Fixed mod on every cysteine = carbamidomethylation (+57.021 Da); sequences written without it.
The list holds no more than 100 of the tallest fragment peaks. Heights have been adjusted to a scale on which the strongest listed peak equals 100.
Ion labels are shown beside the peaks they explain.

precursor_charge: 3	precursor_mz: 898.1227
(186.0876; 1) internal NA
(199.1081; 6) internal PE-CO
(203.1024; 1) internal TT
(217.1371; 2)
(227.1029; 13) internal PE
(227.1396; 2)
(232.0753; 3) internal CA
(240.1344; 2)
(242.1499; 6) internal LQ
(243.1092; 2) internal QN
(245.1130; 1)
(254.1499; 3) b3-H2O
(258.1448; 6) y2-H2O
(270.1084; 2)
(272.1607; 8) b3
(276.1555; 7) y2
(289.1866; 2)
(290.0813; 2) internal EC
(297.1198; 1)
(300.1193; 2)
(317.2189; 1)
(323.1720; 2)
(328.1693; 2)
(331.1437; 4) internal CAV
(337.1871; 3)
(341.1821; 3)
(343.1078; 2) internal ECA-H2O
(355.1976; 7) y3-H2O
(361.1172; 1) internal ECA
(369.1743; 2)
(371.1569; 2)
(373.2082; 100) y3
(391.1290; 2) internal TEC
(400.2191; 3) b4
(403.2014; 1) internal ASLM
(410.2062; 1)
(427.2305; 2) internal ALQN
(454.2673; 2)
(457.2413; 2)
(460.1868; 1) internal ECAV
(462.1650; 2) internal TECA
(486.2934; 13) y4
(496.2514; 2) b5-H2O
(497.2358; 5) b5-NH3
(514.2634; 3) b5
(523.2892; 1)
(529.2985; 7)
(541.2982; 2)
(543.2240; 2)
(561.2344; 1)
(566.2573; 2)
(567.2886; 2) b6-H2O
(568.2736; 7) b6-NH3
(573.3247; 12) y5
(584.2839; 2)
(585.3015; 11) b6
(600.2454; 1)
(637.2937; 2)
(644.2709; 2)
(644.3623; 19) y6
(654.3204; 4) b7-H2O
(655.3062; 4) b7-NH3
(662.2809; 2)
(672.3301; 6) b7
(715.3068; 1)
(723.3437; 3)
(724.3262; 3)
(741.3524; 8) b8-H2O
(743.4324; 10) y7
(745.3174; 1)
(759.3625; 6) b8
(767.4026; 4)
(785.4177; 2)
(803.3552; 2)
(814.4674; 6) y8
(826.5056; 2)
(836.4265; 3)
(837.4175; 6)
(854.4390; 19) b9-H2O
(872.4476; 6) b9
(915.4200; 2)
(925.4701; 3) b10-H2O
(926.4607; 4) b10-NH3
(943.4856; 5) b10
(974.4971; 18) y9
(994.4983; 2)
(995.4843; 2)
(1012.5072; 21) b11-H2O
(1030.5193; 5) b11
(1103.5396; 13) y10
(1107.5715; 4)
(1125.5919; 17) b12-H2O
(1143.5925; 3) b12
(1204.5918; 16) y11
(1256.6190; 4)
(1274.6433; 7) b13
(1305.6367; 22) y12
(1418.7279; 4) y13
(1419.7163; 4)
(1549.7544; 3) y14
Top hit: SALQNASSIASLMLTTECAVASIPEK
P(correct): 99%
Mods: only the fixed ones; Elemental formula: C113H194N30O41S2; Mass error: +0.1 ppm; Share of listed intensity explained: 82%; Cleavages seen: 22 of 25

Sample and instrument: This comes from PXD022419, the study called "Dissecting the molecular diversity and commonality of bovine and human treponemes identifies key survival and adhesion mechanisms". Sample details: organism: Treponema phagedenis; material: cell pellet. The proteins were cleaved with trypsin. Recorded on Q Exactive.